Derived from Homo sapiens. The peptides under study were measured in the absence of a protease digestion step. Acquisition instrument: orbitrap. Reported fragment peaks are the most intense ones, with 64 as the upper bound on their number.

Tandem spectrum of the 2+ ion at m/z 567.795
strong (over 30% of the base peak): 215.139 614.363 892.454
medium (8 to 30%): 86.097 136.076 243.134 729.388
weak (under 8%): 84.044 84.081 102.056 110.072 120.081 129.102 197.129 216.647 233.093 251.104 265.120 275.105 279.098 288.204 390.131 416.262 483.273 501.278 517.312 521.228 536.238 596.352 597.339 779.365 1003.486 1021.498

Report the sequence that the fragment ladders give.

In neutral form, the 2+ precursor at m/z 567.795 has a mass of 1133.575 Da.

y series, reading in from the C-terminus, initial value water plus a proton (19.018):
y2 288.204: +269.186 = possibly L/I + R (order not shown)
y3 416.262: +128.058 = Q
y4 517.312: +101.050 = T
y5 614.363: +97.051 = P
y6 729.388: +115.025 = D
y7 892.454: +163.066 = Y
y8 1021.498: +129.044 = E
From the last y ion to the intact peptide (MH+): 113.08 = L/I

We read the b series from the N-terminus, starting from a proton (1.007):
b2 243.134: +242.127 = possibly E + L/I, or K + N (order not shown)
b4 521.228: +278.094 = possibly D + Y, or F + M, or M + M(+15.99) (order not shown)
b ion 1003.486: +482.258 = residues not identified by this step
The gap from the last b ion to the whole peptide (MH+, less water) is 113.09, which corresponds to L/I

Given the precursor mass, the b ion at 1003.486 and the y ion at 288.204 break bonds that are 156.10 apart: R

Match = LEYDPTQRI, mass (calc.) = 1133.572 Da. The steps do not tell L from I, so the letters chosen there are not shown by the ladders.

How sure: firm
Peak assignments: 84.044 is imm(E-H2O), 86.097 is imm(L/I), 102.056 is imm(E), 136.076 is imm(Y), 215.139 is a2, 243.134 is b2, 251.104 is int. YD-CO, 279.098 is int. YD, 288.204 is y2, 416.262 is y3, 517.312 is y4, 521.228 is b4, 596.352 is y5-H2O, 597.339 is y5-NH3, 614.363 is y5, 729.388 is y6, 892.454 is y7, 1003.486 is b8, 1021.498 is y8